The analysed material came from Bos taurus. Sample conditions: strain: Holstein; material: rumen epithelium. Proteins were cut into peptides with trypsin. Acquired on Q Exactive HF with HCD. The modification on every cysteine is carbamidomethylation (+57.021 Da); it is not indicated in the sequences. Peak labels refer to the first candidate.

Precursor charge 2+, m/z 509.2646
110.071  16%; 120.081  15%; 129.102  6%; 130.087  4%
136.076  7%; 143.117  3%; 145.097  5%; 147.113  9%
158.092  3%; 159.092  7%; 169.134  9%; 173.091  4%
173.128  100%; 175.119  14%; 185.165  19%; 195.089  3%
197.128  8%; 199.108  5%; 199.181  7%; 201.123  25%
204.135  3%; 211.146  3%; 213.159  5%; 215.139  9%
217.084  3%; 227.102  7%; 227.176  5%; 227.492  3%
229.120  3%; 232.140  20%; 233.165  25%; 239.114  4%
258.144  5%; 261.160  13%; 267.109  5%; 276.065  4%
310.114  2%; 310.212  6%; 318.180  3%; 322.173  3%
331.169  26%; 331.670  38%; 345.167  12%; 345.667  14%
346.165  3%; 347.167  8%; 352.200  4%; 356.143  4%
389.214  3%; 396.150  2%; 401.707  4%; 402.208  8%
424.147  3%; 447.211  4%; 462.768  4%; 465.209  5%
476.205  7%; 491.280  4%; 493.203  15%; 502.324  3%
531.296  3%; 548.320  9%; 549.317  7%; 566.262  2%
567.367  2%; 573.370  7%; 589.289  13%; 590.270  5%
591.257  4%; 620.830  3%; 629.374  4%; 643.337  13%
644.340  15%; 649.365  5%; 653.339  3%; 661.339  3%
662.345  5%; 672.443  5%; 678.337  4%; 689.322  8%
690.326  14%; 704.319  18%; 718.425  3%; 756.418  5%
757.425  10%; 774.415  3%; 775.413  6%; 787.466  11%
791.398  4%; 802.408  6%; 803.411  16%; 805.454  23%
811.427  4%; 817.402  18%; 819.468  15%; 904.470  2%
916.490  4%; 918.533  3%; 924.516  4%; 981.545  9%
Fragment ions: 175.12 [y1 +R]; 232.14 [y2 +G]; 347.17 [y3 +N[Deamidated]]; 476.21 [y4 +E]; 589.29 [y5 +L]; 704.32 [y6 +D]; 817.40 [y7 +L]; 201.12 [b2 +SL]; 158.09 [y1-17]; 173.13 [a2]
Interpretation: SLLDLEN[Deamidated]GR
Estimated probability: 99%
Not ruled out: none close
Calculated mass: 1016.5138 Da | Precursor error: +0.8 ppm | Explained intensity: 26% | From protein: Periplakin (PPL, F1N2K8) | Protein positions: 922-930 | Protein's organism: Bos taurus | Precursor neutral mass: 1016.515 Da